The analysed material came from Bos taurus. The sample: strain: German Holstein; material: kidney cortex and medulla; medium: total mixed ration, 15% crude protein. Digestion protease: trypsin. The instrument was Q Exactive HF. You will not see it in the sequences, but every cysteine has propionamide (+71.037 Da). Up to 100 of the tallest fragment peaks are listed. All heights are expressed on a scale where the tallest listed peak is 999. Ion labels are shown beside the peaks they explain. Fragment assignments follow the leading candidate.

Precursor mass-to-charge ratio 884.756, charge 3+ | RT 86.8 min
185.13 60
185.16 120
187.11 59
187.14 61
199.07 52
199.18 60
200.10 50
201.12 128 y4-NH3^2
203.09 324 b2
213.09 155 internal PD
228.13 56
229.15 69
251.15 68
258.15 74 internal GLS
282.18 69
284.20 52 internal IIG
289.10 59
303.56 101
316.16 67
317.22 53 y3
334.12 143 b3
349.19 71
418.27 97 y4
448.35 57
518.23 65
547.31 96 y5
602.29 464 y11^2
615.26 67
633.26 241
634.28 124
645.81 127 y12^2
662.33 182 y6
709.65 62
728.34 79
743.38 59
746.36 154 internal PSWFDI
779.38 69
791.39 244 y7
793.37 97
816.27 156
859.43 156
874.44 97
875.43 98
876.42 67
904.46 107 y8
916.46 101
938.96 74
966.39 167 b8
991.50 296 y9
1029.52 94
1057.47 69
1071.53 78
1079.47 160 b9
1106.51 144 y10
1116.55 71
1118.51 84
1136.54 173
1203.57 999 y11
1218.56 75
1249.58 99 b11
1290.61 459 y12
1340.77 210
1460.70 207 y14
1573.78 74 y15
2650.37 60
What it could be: {"MAMPSWFDIIGLSPDSLEDETGIK": 0.99}
Modified residues: none; Explained intensity: 58%; Bond coverage: 16 of 23; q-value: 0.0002; Precursor neutral mass: 2651.246 Da